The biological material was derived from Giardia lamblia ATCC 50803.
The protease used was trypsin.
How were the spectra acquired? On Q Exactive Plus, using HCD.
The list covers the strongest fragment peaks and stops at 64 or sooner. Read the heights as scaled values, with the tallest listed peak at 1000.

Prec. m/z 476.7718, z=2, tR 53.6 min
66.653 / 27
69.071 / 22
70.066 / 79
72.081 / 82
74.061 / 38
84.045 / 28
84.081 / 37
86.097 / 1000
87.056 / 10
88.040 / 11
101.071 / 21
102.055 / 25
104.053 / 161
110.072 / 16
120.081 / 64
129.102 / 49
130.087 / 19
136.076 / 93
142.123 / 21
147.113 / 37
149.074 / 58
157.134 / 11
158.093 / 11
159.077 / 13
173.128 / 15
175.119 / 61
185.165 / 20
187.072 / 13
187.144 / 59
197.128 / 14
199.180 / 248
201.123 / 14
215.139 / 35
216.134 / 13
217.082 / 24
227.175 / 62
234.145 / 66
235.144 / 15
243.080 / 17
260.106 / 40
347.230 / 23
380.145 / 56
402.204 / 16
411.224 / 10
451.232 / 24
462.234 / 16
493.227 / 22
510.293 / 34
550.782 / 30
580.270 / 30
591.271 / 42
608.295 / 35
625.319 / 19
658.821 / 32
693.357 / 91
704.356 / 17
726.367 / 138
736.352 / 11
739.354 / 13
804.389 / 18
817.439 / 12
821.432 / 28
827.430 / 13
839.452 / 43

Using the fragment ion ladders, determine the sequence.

The 2+ precursor at m/z 476.7718 corresponds to a neutral mass of 951.529 Da.

Start at 19.018 (water plus a proton) and follow the y series from the C-terminus:
y1 147.113: +128.095 = K
y2 234.145: +87.032 = S
y3 347.230: +113.085 = L/I
y4 510.293: +163.063 = Y
y5 625.319: +115.026 = D
y6 726.367: +101.048 = T
y7 839.452: +113.085 = L/I
Last y ion to MH+: 113.08 = L/I

Peptide match ILTDYISK; calc. mass 951.528 Da. The mass differences alone cannot distinguish L from I.

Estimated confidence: high
Annotation: y1 147.11, y2 234.15, y3 347.23, y4 510.29, y5 625.32, y6 726.37, y7 839.45, b2 227.18, y1-H2O 129.10, y1-NH3 130.09, y2-H2O 216.13, y5-NH3 608.30, y7-H2O²⁺ 411.22, a2 199.18, internal IS-CO 173.13, internal LT-CO 187.14, internal LT-H2O 197.13, internal IS 201.12, internal LT 215.14, internal TD 217.08, internal TDY 380.15, internal LTDY 493.23, imm(T) 74.06, imm(K-NH3) 84.08, imm(L/I) 86.10, imm(D) 88.04, imm(Y) 136.08